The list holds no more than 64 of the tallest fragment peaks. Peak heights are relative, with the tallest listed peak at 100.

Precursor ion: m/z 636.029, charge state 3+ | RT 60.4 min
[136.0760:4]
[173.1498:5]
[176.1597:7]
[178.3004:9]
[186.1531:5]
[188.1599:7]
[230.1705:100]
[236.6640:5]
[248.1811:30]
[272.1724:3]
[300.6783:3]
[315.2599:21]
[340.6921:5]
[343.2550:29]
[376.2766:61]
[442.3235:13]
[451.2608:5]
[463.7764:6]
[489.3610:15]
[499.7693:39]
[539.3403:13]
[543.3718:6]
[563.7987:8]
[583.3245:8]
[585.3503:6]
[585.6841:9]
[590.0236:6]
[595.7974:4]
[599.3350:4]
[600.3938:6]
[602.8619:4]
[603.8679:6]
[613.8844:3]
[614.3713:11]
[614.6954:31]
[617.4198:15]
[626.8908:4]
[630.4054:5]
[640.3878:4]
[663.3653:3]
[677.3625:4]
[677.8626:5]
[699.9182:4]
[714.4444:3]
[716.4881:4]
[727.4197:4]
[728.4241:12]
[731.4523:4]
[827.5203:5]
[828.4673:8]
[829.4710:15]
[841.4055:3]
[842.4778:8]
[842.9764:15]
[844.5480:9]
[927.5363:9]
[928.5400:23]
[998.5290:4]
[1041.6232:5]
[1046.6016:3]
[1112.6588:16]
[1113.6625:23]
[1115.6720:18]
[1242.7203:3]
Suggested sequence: [TMT6plex]-M[Oxidation]MRPVSDQVQIK[TMT6plex] [moderate, 65%] or [TMT6plex]-MM[Oxidation]RPVSDQVQIK[TMT6plex] [very low, 30%]
The peaks do not settle the modification site.
From protein: PAT complex subunit CCDC47 (Ccdc47, Q9D024)
Location: 237-248
Protein's organism: Mus musculus
Peak labels for the first candidate: intact tag (230.1705), y1 (376.2766), y2 (489.3610), b8²⁺ (595.7974), y3-NH3 (600.3938), parent-CH4SO³⁺ (614.6954), y3 (617.4198), y10²⁺ (699.9182), y4 (716.4881), y5-NH3 (827.5203), y5 (844.5480), b7-CH4SO (998.5290), y7 (1046.6016), y9 (1242.7203)
Probable co-eluting peptide: [TMT6plex]-IVTSTYK[TMT6plex] (2+), giving b2 (442.3235), y2 (539.3403), b3 (543.3718), b4 (630.4054), y3 (640.3878), y4 (727.4197), b5 (731.4523), y5 (828.4673), y6 (927.5363)

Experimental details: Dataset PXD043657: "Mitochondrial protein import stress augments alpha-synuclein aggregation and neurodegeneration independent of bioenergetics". The biological source of the sample is Mus musculus. Sample details: material: spinal cord, Triton X-100 insoluble fraction; extract: 0.5% Triton X-100 insoluble fraction. Proteolytic enzyme: trypsin. The instrument was Orbitrap Fusion Lumos.